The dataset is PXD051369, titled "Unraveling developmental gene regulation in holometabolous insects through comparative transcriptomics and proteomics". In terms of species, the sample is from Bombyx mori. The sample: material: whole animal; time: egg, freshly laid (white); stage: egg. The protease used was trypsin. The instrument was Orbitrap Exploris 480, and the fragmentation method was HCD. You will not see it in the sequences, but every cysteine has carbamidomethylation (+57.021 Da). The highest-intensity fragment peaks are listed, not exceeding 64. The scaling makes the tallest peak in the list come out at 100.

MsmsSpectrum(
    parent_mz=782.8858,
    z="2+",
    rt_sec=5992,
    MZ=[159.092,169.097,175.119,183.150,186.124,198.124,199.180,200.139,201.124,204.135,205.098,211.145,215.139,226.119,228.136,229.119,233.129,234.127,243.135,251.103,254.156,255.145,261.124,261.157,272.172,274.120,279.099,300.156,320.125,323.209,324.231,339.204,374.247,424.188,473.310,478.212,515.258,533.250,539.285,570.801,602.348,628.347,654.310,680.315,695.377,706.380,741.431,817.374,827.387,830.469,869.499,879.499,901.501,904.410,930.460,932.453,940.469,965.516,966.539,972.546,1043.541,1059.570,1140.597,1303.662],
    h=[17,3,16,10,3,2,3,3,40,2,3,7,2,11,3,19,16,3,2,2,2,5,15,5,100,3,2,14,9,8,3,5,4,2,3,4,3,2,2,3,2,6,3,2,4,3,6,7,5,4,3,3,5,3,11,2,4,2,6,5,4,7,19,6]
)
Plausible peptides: {"FGDWSAADIEVLNK": "90%"}
Elemental formula: C71H105N17O23
Calculated monoisotopic mass: 1563.7569 Da
Precursor mass error: +0.1 ppm
Bonds covered: 9 of 13
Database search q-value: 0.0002
Measured neutral mass: 1563.757 Da
Stretches of unproven order: F1-G2, D8-I9, V11-L12, N13-K14
Assigned peaks: immonium W (159.092), b3 (320.125), y10 (1059.570), y2 (261.157), y8 (901.501), y9 (972.546), y7 (830.469), y4 (473.310), b2 (205.098), y5 (602.348)